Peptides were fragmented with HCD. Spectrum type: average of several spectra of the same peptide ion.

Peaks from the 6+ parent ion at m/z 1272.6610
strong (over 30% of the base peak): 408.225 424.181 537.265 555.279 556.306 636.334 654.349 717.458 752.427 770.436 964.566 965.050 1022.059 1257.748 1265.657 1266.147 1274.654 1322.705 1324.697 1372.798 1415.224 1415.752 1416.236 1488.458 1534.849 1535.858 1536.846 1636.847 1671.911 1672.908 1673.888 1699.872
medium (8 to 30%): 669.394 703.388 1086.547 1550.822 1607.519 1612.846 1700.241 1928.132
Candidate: ESGPALVKPTQTLTLTC(+57.02)TFSGFSLSTAGMSVGWIRQPPGKALEWLADIWWDDKKHYNPSLKDRLTISK [tentative]
Assignments: 408.225 = y7-17^2, 424.181 = b5-18, 537.265 = b6-18, 555.279 = b6, 636.334 = b7-18, 654.349 = b7, 703.388 = b14-18^2, 717.458 = y6, 964.566 = y16^2, 1022.059 = y17^2, 1086.547 = y26^3, 1257.748 = y11, 1265.657 = y20^2, 1266.147 = y20^2 13C, 1322.705 = b13, 1415.224 = y23^2, 1534.849 = y13, 1535.858 = y13 13C, 1536.846 = b15, 1671.911 = y14, 1672.908 = y14 13C, 1673.888 = y14 13C2, 1928.132 = y16